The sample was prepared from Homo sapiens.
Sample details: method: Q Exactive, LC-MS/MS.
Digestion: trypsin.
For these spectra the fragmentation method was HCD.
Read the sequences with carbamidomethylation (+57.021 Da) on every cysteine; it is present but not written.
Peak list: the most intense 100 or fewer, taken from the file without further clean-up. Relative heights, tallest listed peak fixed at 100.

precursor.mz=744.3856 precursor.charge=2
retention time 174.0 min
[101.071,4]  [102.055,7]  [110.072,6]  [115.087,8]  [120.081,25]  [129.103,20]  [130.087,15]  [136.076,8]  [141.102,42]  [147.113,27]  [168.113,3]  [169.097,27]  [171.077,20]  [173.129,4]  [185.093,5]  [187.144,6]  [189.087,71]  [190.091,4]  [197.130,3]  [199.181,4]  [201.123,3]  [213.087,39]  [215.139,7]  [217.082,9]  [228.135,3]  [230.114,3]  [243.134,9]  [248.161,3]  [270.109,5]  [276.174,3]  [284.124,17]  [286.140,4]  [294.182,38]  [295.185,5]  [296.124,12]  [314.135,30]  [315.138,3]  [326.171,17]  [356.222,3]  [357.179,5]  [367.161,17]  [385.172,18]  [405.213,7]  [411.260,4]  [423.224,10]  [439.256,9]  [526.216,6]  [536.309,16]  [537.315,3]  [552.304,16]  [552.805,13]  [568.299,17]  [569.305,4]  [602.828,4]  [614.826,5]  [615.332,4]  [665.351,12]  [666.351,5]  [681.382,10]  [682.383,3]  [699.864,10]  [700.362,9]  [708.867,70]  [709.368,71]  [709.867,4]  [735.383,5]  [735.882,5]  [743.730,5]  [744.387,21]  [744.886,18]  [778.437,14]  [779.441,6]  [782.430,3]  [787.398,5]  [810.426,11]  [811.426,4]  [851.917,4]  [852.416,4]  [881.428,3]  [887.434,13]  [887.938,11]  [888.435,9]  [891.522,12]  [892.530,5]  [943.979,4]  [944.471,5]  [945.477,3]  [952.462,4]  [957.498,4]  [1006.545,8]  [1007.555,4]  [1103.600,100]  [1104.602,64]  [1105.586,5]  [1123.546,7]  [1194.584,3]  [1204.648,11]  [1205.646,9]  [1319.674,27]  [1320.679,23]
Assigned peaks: y1 +K (147.113), y2 +F (294.182), y3 +E (423.224), y4 +I (536.309), y5 +E (665.351), y6 +L (778.437), y7 +I (891.522), y8 +D (1006.545), y9 +P (1103.600), y9 2+ (552.304), y10 +T (1204.648), y10 2+ (602.828), y11 +N(deam) (1319.674), y12 2+ +P (708.867), b2 +AP (169.097), b3 +N(deam) (284.124), b4 +T (385.172), b9 (952.462), b11 +IE (1194.584), y1-H2O (129.103), y1-NH3 (130.087), y3-H2O (405.213), y12-H2O 2+ (699.864), b4-H2O (367.161), a2 (141.102), a4 (357.179), prec-H2O 2+ (735.383), prec 2+ (744.387), internal PN(deam)-CO (185.093), internal N(deam)T-CO (189.087), internal PN(deam) (213.087), internal LE-CO (215.139), internal N(deam)T (217.082), internal LE (243.134), internal PN(deam)T-H2O (296.124), internal PN(deam)T (314.135), internal PDI (326.171), internal PDIL (439.256), internal PN(deam)TPD (526.216), internal PDILE (568.299), internal PDILEI (681.382), immonium E (102.055), immonium F (120.081), internal N(deam)T-CO 13C (190.091), y2 13C (295.185), internal PN(deam)T 13C (315.138), y4 13C (537.315), y9 2+ 13C (552.805), internal PDILE 13C (569.305), y5 13C (666.351), internal PDILEI 13C (682.383), y12-H2O 2+ 13C (700.362), y12 2+ 13C (709.368), y12 2+ 13C2 (709.867), prec-H2O 2+ 13C (735.882), prec 2+ 13C (744.886), y6 13C (779.441), y7 13C (892.530), y8 13C (1007.555), y9 13C (1104.602), y10 13C (1205.646), y11 13C (1320.679)
Interpretation: APN(deam)TPDILEIEFK 0.99
Mods: deamidation on N3 | Precursor error: +0.8 ppm | Protein's organism: Homo sapiens | Residues whose order the peaks leave open: none